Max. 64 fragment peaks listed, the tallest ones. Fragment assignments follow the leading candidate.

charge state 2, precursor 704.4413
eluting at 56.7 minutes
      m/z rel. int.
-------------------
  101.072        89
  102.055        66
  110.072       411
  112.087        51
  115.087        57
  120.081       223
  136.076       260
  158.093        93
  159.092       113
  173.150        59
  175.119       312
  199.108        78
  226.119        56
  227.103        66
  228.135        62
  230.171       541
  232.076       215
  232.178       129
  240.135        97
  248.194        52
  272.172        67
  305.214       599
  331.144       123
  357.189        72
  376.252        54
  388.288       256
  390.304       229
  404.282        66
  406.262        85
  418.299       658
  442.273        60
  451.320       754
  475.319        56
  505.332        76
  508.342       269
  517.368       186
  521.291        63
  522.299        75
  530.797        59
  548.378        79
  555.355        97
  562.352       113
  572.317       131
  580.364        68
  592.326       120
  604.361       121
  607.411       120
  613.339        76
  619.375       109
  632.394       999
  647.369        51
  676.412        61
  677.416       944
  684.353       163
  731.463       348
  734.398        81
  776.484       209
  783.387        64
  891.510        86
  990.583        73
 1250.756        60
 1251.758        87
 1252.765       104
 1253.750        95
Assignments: y(1) +K(tmtpro) 451.320 | y(2) +E 580.364 | y(3) +P 677.416 | y(4) +V 776.484 | y(5) +D 891.510 | y(6) +V 990.583 | b(1) +(tmtpro)-L 418.299 | b(2) +V 517.368 | b(3) +D 632.394 | b(4) +V 731.463 | y(2)-18 562.352 | a(1) 390.304 | internal-PE-28 199.108 | internal-PE 227.103 | immonium E 102.055 | whole tag 305.214
Peptide call: (tmtpro)-LVDVPEK(tmtpro)
Confidence in the match: almost certain, 99%
Could also be: -
Formula: C52[13C]14H112N10[15N]4O18 | Monoisotopic mass: 1406.8630 Da | Precursor error: +3.6 ppm | Matched intensity: 48% | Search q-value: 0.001 | Precursor neutral mass: 1406.868 Da | Order taken from the database: none

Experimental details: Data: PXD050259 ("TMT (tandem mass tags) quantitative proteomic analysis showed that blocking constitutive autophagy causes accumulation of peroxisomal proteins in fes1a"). This sample is of Arabidopsis thaliana origin. Sample details: material: seedlings; medium: MS solid medium. Enzyme used for proteolysis: trypsin. MS2 spectra: HCD, acquired on Q Exactive HF.